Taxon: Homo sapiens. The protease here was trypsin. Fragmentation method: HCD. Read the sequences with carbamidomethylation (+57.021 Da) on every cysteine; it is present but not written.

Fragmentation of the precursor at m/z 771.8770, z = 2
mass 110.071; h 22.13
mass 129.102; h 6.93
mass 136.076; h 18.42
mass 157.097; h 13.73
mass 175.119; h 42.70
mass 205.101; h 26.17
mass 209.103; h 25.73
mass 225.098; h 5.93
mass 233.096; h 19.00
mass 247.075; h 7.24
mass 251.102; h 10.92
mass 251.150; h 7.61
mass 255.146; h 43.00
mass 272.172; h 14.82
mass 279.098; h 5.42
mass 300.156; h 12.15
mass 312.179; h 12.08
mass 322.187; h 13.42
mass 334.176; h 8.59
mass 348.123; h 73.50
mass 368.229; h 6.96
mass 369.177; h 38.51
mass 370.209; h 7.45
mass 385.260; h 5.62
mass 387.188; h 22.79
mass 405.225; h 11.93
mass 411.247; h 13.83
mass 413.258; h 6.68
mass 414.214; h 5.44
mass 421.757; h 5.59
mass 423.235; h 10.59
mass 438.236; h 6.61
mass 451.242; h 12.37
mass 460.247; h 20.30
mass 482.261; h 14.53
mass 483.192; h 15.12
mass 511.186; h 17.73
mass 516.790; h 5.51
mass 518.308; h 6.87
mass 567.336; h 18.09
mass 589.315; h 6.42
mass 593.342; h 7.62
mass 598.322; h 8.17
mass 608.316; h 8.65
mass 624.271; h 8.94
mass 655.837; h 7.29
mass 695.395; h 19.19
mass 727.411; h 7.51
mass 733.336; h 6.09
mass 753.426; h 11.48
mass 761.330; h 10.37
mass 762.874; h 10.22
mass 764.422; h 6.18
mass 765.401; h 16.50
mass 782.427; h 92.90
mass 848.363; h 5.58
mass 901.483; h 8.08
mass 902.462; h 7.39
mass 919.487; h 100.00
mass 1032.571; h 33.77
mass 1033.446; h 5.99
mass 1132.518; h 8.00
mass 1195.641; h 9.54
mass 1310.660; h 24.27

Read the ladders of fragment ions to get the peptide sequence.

The precursor at m/z 771.8770, charge 2+, has a neutral mass of 1541.739 Da.

y series, read from the C-terminus, starting from water plus a proton (19.018):
y1 175.119: +156.101 = R
y2 312.179: +137.060 = H
y3 411.247: +99.068 = V
y 567.336: +156.089 = a gap (could be R, or G + V, in either order)
y 695.395: +128.059 = Q
y 782.427: +87.032 = S
y 919.487: +137.060 = H
y 1032.571: +113.084 = L/I
y 1195.641: +163.070 = Y
y 1310.660: +115.019 = D
What is left from the last y ion to MH+: 232.09 = a gap (could be M + T, in either order)

b-ion ladder, read starting at the N-terminus, from a single proton (1.007):
b2 233.096: +232.089 = a gap (could be M + T, in either order)
b3 348.123: +115.027 = D
b4 511.186: +163.063 = Y
b5 624.271: +113.085 = L/I
b6 761.330: +137.059 = H
b7 848.363: +87.033 = S
b9 1033.446: +185.083 = a gap (could be A + N, or G + Q, in either order)
b10 1132.518: +99.072 = V
The last b ion falls 392.22 short of MH+ minus water, which corresponds to a gap that this step does not resolve

Given the precursor mass, the b ion at 1033.446 and the y ion at 567.336 break bonds that are 57.03 apart: G

These steps get as far as [232.089]DYLHSQGVVHR, leaving the gaps open. Mass does not tell L from I, so L stands for either.

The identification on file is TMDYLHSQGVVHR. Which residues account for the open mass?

The gap of 232.089 is TM, calculated 232.088.
The whole peptide comes to 1541.741 Da, against 1541.739 measured.

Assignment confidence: 99%
Matched peaks: 175.119 is y1, 312.179 is y2, 411.247 is y3, 567.336 is y5, 695.395 is y6, 782.427 is y7, 919.487 is y8, 460.247 is y8(2+), 1032.571 is y9, 516.790 is y9(2+), 1195.641 is y10, 598.322 is y10(2+), 1310.660 is y11, 655.837 is y11(2+), 233.096 is b2, 348.123 is b3, 511.186 is b4, 624.271 is b5, 761.330 is b6, 848.363 is b7, 1033.446 is b9, 1132.518 is b10, 764.422 is y7-H2O, 765.401 is y7-NH3, 901.483 is y8-H2O, 902.462 is y8-NH3, 451.242 is y8-H2O(2+), 589.315 is y10-H2O(2+), 205.101 is a2, 483.192 is a4, 733.336 is a6, 762.874 is precursor-H2O(2+), 129.102 is internal GV-CO, 157.097 is internal GV, 225.098 is internal HS, 247.075 is internal MD, 251.102 is internal DY-CO, 251.150 is internal LH, 279.098 is internal DY, 414.214 is internal YLH, 110.071 is immonium H, 136.076 is immonium Y